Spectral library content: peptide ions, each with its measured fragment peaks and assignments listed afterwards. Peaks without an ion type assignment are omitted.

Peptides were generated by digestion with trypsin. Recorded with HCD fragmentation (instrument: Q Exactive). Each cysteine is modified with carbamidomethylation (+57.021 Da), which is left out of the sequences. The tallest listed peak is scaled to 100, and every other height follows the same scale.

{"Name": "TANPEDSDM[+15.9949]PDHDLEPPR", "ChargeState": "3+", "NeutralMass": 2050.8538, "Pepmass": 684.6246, "ions": {"102.055": [5, "imm(E)"], "145.098": [76, "a2"], "173.092": [72, "b2"], "175.120": [25, "y1"], "199.107": [14, "int. PE-CO"], "212.103": [5, "int. NP"], "227.102": [14, "int. PE"], "272.170": [10, "y2"], "287.135": [19, "b3"], "342.128": [14, "int. PED"], "369.225": [100, "y3"], "432.221": [6, "y7^2"], "498.264": [9, "y4"], "538.260": [18, "y9^2"], "544.184": [13, "int. PEDSD"], "579.777": [12, "y10-CH4SO^2"], "589.249": [63, "y15^3"], "611.353": [16, "y5"], "611.781": [20, "y10^2"], "669.301": [7, "y11^2"], "680.807": [11, "y12-CH4SO^2"], "712.808": [17, "y12^2"], "726.377": [17, "y6"], "738.317": [12, "y13-CH4SO^2"], "738.820": [13, "y13-CH4SO^2 isotope"], "761.308": [4, "y13-H2O^2"], "770.323": [43, "y13^2"], "802.845": [6, "y14-CH4SO^2"], "825.842": [17, "y14-H2O^2"], "834.840": [19, "y14^2"], "851.374": [58, "y15-CH4SO^2"], "863.435": [22, "y7"], "874.360": [9, "y15-H2O^2"], "883.373": [99, "y15^2"], "940.386": [11, "y16^2"], "1075.520": [41, "y9"], "1158.550": [5, "y10-CH4SO"], "1222.545": [5, "y10"]}}
Reliability: confident

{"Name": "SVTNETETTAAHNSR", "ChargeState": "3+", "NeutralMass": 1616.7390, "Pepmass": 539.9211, "ions": {"110.072": [6, "imm(H)"], "159.113": [100, "a2"], "175.119": [10, "y1"], "187.108": [24, "b2"], "345.141": [9, "int. TNE"], "376.194": [10, "y3"], "429.217": [8, "y8^2"], "513.255": [18, "y4"], "544.261": [12, "y10^2"], "584.291": [19, "y5"], "599.777": [8, "y11-H2O^2"], "608.783": [9, "y11^2"], "655.328": [21, "y6"], "665.804": [7, "y12^2"], "716.327": [13, "y13^2"], "756.376": [20, "y7"], "857.424": [24, "y8"], "986.464": [13, "y9"], "1087.515": [14, "y10"]}}
Reliability: confident

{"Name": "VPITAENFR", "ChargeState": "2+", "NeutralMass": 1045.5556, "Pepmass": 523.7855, "ions": {"120.081": [3, "imm(F)"], "169.134": [16, "a2"], "175.119": [5, "y1"], "183.150": [52, "int. PI-CO"], "187.144": [2, "int. IT-CO"], "197.129": [20, "b2"], "211.144": [21, "int. PI"], "215.140": [2, "int. IT"], "294.181": [2, "int. PIT-H2O"], "310.213": [3, "b3"], "312.193": [5, "int. PIT"], "411.261": [1, "b4"], "436.231": [4, "y3"], "465.247": [10, "y8-H2O^2"], "474.252": [32, "y8^2"], "565.272": [7, "y4"], "636.312": [22, "y5"], "719.351": [2, "y6-H2O"], "737.359": [100, "y6"], "832.430": [2, "y7-H2O"], "850.443": [44, "y7"], "947.496": [16, "y8"]}}
Reliability: confident

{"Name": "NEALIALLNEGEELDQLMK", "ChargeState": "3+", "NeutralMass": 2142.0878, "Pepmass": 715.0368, "ions": {"102.056": [35, "imm(E)"], "129.103": [12, "y1-H2O"], "130.087": [16, "y1-NH3"], "147.113": [40, "y1"], "157.134": [10, "int. AL-CO"], "185.129": [19, "int. AL"], "187.072": [10, "int. EG"], "199.180": [9, "int. LI-CO"], "216.098": [38, "a2"], "226.083": [27, "b2-H2O"], "227.175": [9, "int. LI"], "228.135": [19, "int. LN"], "244.093": [100, "b2"], "278.154": [28, "y2"], "297.120": [5, "b3-H2O"], "298.104": [13, "b3-NH3"], "298.213": [26, "int. ALI"], "315.130": [84, "b3"], "357.177": [23, "int. LNE"], "369.252": [14, "int. ALIA"], "391.239": [18, "y3"], "411.190": [10, "b4-NH3"], "411.296": [7, "int. LIAL"], "428.215": [53, "b4"], "430.159": [9, "int. NEGE"], "470.264": [5, "int. LLNE"], "502.270": [11, "y4-NH3"], "519.298": [22, "y4"], "524.274": [10, "b5-NH3"], "541.299": [29, "b5"], "595.311": [27, "b6-NH3"], "612.336": [53, "b6"], "634.323": [40, "y5"], "708.394": [22, "b7-NH3"], "725.421": [25, "b7"], "747.408": [39, "y6"], "838.508": [9, "b8"], "876.451": [45, "y7"], "1005.493": [18, "y8"], "1062.515": [69, "y9"], "1173.553": [7, "y10-H2O"], "1191.560": [20, "y10"], "1288.586": [9, "y11-NH3"], "1305.603": [27, "y11"], "1418.676": [7, "y12"]}}
Reliability: confident